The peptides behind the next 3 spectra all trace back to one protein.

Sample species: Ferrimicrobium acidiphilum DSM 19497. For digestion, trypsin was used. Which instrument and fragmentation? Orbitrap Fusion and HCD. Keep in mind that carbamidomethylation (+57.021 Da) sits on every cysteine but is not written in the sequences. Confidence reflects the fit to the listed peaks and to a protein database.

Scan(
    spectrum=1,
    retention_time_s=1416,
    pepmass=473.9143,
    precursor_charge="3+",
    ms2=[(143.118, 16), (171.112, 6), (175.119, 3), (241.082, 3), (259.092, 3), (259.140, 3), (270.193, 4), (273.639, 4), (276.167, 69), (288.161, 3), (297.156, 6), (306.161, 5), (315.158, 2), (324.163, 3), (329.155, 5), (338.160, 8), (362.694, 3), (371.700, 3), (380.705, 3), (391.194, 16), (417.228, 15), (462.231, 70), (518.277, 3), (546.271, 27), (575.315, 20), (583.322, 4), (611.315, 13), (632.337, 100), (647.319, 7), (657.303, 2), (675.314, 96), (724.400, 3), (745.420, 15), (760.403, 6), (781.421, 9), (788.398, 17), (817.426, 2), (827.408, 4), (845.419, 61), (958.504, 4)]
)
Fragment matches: 143.118 = internal-IG-28 | 171.112 = internal-IG | 175.119 = y1 | 241.082 = internal-EE-18 | 259.092 = internal-EE | 259.140 = y2-17 | 270.193 = b2 | 273.639 = b4^2 | 276.167 = y2 | 288.161 = y5^2 | 329.155 = b5-18^2 | 338.160 = b5^2 | 391.194 = y3 | 417.228 = b3 | 462.231 = y4 | 518.277 = a4 | 546.271 = b4 | 575.315 = y5 | 611.315 = b5-64 | 632.337 = y6 | 647.319 = a5 | 657.303 = b5-18 | 675.314 = b5 | 724.400 = b6-64 | 745.420 = y7 | 760.403 = a6 | 781.421 = b7-64 | 788.398 = b6 | 817.426 = a7 | 827.408 = b7-18 | 845.419 = b7 | 958.504 = b8
Top candidate: RIM(+15.99)EEIGIADTR
Estimated probability: 99%
Runners-up: nothing close

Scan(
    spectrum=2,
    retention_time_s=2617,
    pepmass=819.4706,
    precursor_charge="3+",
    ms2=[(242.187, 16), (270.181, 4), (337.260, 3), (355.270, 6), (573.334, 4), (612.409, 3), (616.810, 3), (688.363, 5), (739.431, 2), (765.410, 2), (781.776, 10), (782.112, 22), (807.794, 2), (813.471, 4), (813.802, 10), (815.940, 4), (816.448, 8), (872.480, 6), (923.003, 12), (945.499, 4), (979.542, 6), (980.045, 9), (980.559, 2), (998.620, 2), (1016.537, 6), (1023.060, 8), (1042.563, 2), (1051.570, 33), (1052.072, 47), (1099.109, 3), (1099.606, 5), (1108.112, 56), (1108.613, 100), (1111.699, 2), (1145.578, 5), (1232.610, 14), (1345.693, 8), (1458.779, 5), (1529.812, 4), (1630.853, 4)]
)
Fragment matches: 242.187 = b2 | 270.181 = internal-IVG | 337.260 = b3-18 | 355.270 = b3 | 573.334 = y5 | 612.409 = b6 | 616.810 = y11^2 | 688.363 = y6 | 765.410 = y14^2 | 781.776 = y22^3 | 782.112 = y22^3 13C | 813.471 = precursor-18^3 | 813.802 = precursor-17^3 | 815.940 = y15^2 | 816.448 = y7 | 872.480 = y16^2 | 923.003 = y17^2 | 945.499 = y8 | 979.542 = y18^2 | 980.045 = y18^2 13C | 998.620 = b10 | 1016.537 = y9 | 1023.060 = y19^2 | 1042.563 = y20-18^2 | 1051.570 = y20^2 | 1052.072 = y20^2 13C | 1099.109 = y21-18^2 | 1099.606 = y21-17^2 | 1108.112 = y21^2 | 1108.613 = y21^2 13C | 1111.699 = b11 | 1145.578 = y10 | 1232.610 = y11 | 1345.693 = y12 | 1458.779 = y13 | 1529.812 = y14 | 1630.853 = y15
Top candidate: LKLGSLTLTALLSEAEKDEIVGR
Estimated probability: 99%
Runners-up: nothing close

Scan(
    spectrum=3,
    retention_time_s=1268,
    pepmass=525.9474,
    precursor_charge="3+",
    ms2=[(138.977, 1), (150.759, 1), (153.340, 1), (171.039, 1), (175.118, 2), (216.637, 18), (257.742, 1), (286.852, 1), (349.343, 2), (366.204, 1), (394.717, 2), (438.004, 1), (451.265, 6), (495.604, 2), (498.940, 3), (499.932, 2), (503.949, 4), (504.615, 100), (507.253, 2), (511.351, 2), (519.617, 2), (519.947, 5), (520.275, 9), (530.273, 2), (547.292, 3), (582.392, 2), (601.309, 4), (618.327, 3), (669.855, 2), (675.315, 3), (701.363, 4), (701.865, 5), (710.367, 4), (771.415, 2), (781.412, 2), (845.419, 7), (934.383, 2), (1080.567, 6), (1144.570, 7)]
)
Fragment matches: 175.118 = y1 | 216.637 = y3^2 | 394.717 = y7^2 | 451.265 = y8^2 | 504.615 = precursor-64^3 | 519.947 = precursor-18^3 | 520.275 = precursor-17^3 | 530.273 = y4-17 | 547.292 = y4 | 601.309 = y5-17 | 618.327 = y5 | 675.315 = b5 | 701.363 = b12^2 | 701.865 = b12^2 13C | 710.367 = y12^2 | 771.415 = y7-17 | 845.419 = b7 | 1080.567 = b10-64 | 1144.570 = b10
Top candidate: RIM(+15.99)EEIGIADTRR
Estimated probability: 99%
Runners-up: nothing close

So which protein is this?
Integration host factor-like helix-two turn-helix domain-containing protein (FEAC_19520, A0A0D8FVS0).

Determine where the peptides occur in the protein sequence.
LKLGSLTLTALLSEAEKDEIVGR (33-55), RIMEEIGIADTR (75-86), RIMEEIGIADTRR (75-87).

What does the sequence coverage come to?
The coverage comes to 36 of 106 residues, or 34%.